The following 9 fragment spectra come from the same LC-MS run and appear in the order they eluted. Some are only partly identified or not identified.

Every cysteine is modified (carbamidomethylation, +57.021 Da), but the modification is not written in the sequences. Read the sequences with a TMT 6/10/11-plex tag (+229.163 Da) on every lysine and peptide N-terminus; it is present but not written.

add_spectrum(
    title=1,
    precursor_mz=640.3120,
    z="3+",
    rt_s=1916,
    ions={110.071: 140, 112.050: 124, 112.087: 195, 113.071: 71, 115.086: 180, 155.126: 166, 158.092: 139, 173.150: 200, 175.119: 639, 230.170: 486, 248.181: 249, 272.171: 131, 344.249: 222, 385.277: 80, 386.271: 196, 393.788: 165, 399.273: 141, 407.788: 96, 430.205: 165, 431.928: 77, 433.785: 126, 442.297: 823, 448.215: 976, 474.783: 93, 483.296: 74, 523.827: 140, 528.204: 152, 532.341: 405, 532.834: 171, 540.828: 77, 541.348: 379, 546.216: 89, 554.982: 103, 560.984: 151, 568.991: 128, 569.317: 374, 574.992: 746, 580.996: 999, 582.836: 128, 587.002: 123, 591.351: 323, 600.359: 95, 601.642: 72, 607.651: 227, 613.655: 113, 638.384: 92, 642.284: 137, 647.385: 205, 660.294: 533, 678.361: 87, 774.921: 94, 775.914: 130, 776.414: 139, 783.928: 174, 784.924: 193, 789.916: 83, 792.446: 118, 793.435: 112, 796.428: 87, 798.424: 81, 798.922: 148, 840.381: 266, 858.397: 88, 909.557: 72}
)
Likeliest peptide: RAKS(+79.97)PT(+79.97)PDGSER (very strong)
Modified residues: phosphorylation on S4 and phosphorylation on T6
Species: Homo sapiens
Matched peaks: 112.09 -> Imm-R-NH3, 158.09 -> y1-NH3, 175.12 -> y1, 230.17 -> whole tag, 386.27 -> b1, 399.27 -> b3-NH3++, 407.79 -> b3++, 430.21 -> y4-H2O, 442.30 -> b4-H3PO4++, 448.22 -> y4, 546.22 -> y5-NH3, 607.65 -> precursor-H3PO4+++, 642.28 -> y6-H2O, 660.29 -> y6, 840.38 -> y8-H3PO4

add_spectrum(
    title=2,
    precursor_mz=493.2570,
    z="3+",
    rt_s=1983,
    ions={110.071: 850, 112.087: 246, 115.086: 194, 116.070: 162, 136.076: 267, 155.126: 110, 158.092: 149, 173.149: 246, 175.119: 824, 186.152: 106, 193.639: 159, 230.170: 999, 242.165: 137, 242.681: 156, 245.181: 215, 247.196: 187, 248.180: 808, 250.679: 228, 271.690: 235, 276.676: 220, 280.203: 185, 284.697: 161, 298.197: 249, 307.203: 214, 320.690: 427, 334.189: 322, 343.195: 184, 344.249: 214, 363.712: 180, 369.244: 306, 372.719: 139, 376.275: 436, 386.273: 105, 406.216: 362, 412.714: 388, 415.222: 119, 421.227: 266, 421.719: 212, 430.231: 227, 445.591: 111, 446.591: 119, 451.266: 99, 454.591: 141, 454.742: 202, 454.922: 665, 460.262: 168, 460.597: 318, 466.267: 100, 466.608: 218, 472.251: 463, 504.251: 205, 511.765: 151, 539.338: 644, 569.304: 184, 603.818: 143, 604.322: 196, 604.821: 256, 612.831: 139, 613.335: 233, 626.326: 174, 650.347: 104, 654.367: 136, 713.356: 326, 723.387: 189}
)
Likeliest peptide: RRDS(+79.97)DYK (very strong)
Modified residues: phosphorylation on S4
Species: Homo sapiens
Matched peaks: 112.09 -> Imm-R-NH3, 136.08 -> Imm-Y, 193.64 -> b1++, 230.17 -> whole tag, 271.69 -> b2++, 320.69 -> b3-NH3++, 363.71 -> b4-H3PO4++, 376.28 -> y1, 386.27 -> b1, 421.23 -> b5-H3PO4++, 460.60 -> precursor-H3PO4+++, 539.34 -> y2, 654.37 -> y3, 723.39 -> y4-H3PO4

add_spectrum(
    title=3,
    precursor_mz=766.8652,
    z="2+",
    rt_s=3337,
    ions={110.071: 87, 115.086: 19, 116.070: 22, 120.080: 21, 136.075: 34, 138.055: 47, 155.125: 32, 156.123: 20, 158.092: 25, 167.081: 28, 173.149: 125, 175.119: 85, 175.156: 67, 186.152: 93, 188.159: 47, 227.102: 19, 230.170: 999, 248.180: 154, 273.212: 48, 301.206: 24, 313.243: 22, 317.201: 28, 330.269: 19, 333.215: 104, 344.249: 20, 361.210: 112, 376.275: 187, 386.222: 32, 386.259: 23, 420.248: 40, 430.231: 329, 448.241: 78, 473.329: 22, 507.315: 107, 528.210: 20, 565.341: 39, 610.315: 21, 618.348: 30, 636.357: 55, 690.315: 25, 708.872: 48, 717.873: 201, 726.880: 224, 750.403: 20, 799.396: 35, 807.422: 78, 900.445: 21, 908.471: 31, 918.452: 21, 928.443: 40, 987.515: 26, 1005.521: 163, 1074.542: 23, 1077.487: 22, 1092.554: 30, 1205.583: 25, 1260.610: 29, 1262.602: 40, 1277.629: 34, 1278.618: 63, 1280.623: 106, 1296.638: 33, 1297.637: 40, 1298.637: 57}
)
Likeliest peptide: MS(+79.97)PTGNEMK (very strong)
Modified residues: phosphorylation on S2
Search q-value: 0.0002
Species: Homo sapiens
Matched peaks: 230.17 -> whole tag, 333.22 -> a1, 361.21 -> b1, 376.28 -> y1, 430.23 -> b2-H3PO4, 507.32 -> y2, 528.21 -> b2, 618.35 -> y3-H2O, 636.36 -> y3, 717.87 -> precursor-H3PO4++, 750.40 -> y4, 799.40 -> b6-H3PO4, 807.42 -> y5, 908.47 -> y6, 928.44 -> b7-H3PO4, 987.52 -> y7-H2O, 1005.52 -> y7, 1074.54 -> y8-H3PO4

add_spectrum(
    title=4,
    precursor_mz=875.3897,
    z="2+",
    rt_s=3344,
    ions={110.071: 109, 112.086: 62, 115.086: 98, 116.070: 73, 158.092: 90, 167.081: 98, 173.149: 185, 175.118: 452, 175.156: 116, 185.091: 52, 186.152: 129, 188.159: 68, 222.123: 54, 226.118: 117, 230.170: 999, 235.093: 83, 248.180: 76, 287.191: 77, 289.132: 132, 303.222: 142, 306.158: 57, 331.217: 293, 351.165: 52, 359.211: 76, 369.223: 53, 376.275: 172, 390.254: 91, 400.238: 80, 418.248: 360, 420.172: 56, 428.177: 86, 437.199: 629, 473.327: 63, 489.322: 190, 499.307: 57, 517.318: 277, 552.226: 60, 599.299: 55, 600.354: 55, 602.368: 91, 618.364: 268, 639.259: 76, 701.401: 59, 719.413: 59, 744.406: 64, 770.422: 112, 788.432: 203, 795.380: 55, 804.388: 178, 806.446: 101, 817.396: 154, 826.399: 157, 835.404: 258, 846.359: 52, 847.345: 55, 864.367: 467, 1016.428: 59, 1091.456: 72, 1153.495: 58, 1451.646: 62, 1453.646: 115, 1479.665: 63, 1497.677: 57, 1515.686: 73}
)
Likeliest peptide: TSVTTS(+79.97)PQSDMMR (very strong)
Modified residues: phosphorylation on S6
Species: Homo sapiens
Matched peaks: 112.09 -> Imm-R-NH3, 158.09 -> y1-NH3, 175.12 -> y1, 226.12 -> int. PQ, 230.17 -> whole tag, 289.13 -> y2-NH3, 303.22 -> a1, 306.16 -> y2, 331.22 -> b1, 390.25 -> a2, 400.24 -> b2-H2O, 418.25 -> b2, 420.17 -> y3-NH3, 428.18 -> int. PQSD, 437.20 -> y3, 489.32 -> a3, 499.31 -> b3-H2O, 517.32 -> b3, 552.23 -> y4, 600.35 -> b4-H2O, 618.36 -> b4, 639.26 -> y5, 701.40 -> b5-H2O, 719.41 -> b5, 788.43 -> b6-H3PO4, 826.40 -> precursor-H3PO4++, 846.36 -> y7-H2O, 847.35 -> y7-NH3, 864.37 -> y7

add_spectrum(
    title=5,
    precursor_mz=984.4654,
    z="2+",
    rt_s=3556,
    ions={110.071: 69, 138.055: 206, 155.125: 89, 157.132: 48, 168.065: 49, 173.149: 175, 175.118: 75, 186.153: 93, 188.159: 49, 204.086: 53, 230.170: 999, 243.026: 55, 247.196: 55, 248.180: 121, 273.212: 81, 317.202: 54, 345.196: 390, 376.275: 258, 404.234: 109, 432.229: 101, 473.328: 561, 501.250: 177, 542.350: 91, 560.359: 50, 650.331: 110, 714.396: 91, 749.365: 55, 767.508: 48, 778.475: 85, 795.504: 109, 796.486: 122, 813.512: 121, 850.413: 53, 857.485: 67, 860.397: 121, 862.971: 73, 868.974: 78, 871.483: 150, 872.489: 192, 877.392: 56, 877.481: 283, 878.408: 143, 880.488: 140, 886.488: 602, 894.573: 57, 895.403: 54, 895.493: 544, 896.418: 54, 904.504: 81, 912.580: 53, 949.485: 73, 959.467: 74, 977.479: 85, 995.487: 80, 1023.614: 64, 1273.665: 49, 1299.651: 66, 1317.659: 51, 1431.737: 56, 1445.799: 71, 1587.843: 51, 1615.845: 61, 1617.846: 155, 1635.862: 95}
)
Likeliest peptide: DSS(+79.97)FTEVPRS(+79.97)PK (weak); DSSFT(+79.97)EVPRS(+79.97)PK (weak); DSS(+79.97)FT(+79.97)EVPRSPK (very weak)
Species: Homo sapiens
Matched peaks, taking the likeliest candidate: 230.17 -> whole tag, 317.20 -> a1, 345.20 -> b1, 376.28 -> y1, 404.23 -> a2, 432.23 -> b2, 473.33 -> y2, 501.25 -> b3-H3PO4, 542.35 -> y3-H3PO4, 749.37 -> b5-H3PO4, 795.50 -> y5-H3PO4, 878.41 -> b6-H3PO4, 894.57 -> y6-H3PO4, 977.48 -> b7-H3PO4, 1023.61 -> y7-H3PO4

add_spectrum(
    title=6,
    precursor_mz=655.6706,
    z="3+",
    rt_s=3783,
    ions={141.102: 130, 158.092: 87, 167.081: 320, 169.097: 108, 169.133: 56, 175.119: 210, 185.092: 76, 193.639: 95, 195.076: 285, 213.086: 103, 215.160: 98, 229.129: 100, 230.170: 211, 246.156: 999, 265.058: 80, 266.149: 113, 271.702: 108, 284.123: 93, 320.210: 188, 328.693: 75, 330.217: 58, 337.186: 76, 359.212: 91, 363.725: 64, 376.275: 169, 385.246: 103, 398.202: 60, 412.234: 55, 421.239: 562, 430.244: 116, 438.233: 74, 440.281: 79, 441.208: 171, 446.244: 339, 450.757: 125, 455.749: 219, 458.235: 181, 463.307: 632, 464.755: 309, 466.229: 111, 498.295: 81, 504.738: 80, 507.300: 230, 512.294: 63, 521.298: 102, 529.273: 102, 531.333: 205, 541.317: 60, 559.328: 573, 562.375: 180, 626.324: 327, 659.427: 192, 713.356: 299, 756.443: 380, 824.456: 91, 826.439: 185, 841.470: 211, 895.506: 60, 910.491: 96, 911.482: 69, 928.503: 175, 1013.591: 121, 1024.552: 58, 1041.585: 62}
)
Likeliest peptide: RALS(+79.97)SDSILSPAPDAR (strong); RALSS(+79.97)DSILSPAPDAR (very weak)
Modified residues: phosphorylation on S4
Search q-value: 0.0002
Species: Homo sapiens
Matched peaks, taking the likeliest candidate: 141.10 -> int. PA-CO, 158.09 -> y1-NH3, 167.08 -> int. SP-H2O, 169.10 -> int. PA, 175.12 -> y1, 185.09 -> int. SP, 193.64 -> b1++, 213.09 -> int. PD, 229.13 -> y2-NH3, 230.17 -> whole tag, 246.16 -> y2, 266.15 -> int. PAP, 284.12 -> int. APD, 320.21 -> b4-H3PO4++, 363.73 -> b5-H3PO4++, 421.24 -> b6-H3PO4++, 440.28 -> b2-NH3, 441.21 -> y4-NH3, 458.24 -> y4, 464.76 -> b7-H3PO4++, 504.74 -> b7-H2O++, 521.30 -> b8-H3PO4++, 529.27 -> y5, 626.32 -> y6, 713.36 -> y7, 826.44 -> y8, 841.47 -> b6-H3PO4, 928.50 -> b7-H3PO4, 1041.59 -> b8-H3PO4

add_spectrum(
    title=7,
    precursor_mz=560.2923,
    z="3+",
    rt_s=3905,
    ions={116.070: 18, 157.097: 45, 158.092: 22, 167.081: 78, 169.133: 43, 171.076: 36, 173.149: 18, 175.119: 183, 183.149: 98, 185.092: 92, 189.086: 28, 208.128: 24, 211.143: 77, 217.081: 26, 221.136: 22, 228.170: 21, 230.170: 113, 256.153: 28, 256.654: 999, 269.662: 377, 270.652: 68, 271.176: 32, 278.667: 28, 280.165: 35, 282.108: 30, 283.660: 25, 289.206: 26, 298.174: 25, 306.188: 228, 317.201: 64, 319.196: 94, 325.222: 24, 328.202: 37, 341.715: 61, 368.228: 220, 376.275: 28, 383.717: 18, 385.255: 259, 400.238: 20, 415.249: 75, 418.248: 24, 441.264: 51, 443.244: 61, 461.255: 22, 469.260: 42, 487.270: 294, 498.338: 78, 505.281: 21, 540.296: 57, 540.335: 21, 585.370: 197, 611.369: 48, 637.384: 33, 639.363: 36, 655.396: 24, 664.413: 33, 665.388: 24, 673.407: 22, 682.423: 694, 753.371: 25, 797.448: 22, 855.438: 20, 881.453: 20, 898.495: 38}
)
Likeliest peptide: STS(+79.97)PVTDPSIPIR (moderate); STSPVT(+79.97)DPSIPIR (very weak)
Species: Homo sapiens
Matched peaks, taking the likeliest candidate: 157.10 -> int. PS-CO, 158.09 -> y1-NH3, 167.08 -> int. PS-H2O, 175.12 -> y1, 183.15 -> int. IP-CO, 185.09 -> int. PS, 189.09 -> int. TD-CO, 211.14 -> int. IP, 217.08 -> int. TD, 230.17 -> whole tag, 271.18 -> y2-NH3, 280.17 -> int. PVT-H2O, 289.21 -> a1, 298.17 -> int. PVT, 317.20 -> b1, 341.72 -> y6++, 368.23 -> y3-NH3, 385.26 -> y3, 400.24 -> b2-H2O, 418.25 -> b2, 487.27 -> b3-H3PO4, 498.34 -> y4, 585.37 -> y5, 664.41 -> y6-H2O, 682.42 -> y6, 797.45 -> y7, 898.50 -> y8

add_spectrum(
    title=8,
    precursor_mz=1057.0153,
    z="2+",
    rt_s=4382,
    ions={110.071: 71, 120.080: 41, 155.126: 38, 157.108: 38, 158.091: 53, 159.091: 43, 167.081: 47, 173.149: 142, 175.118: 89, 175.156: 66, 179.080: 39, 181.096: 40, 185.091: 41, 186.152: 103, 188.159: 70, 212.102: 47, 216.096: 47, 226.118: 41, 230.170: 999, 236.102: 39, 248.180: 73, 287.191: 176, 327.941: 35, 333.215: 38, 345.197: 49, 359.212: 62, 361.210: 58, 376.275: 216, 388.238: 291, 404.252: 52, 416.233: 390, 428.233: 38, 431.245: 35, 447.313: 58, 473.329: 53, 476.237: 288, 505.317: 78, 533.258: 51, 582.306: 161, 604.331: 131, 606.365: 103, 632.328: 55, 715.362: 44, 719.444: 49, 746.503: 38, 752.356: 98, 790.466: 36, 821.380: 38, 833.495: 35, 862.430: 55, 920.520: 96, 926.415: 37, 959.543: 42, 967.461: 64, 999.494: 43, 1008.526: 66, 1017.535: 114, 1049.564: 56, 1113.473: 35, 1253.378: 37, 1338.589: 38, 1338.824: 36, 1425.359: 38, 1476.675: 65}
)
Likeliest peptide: GEPS(+79.97)PTWESNITEK (strong); GEPSPT(+79.97)WESNITEK (very weak)
Modified residues: phosphorylation on S4
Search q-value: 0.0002
Species: Homo sapiens
Matched peaks, taking the likeliest candidate: 159.09 -> Imm-W, 230.17 -> whole tag, 287.19 -> b1, 376.28 -> y1, 388.24 -> a2, 416.23 -> b2, 505.32 -> y2, 582.31 -> b4-H3PO4, 606.37 -> y3, 719.44 -> y4, 833.50 -> y5, 920.52 -> y6, 1049.56 -> y7

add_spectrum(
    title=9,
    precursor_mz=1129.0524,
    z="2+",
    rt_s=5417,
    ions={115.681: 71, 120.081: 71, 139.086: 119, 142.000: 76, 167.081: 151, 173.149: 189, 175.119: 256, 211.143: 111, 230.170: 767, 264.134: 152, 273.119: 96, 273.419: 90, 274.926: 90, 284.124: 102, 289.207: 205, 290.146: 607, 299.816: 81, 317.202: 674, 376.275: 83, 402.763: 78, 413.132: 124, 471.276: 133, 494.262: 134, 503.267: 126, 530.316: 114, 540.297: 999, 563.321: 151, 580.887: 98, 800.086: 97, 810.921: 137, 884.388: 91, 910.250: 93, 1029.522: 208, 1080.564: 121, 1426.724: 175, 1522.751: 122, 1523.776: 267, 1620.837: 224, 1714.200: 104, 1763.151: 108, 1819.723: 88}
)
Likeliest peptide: SPGS(+79.97)PPGPELPIETALDDR (strong)
Modified residues: phosphorylation on S4
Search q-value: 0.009
Species: Homo sapiens
Matched peaks: 175.12 -> y1, 211.14 -> int. LP, 230.17 -> whole tag, 273.12 -> y2-NH3, 284.12 -> int. GPE, 289.21 -> a1, 290.15 -> y2, 317.20 -> b1, 471.28 -> b3, 494.26 -> int. PGPEL, 540.30 -> b4-H3PO4, 1029.52 -> y9

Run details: Material from Homo sapiens was analysed. Recorded for this sample: strain: HuCCT1; material: biliary tract cancer cells; extract: IMAC phosphopeptide enrichment. The enzyme used for digestion was trypsin. Acquired on Q Exactive.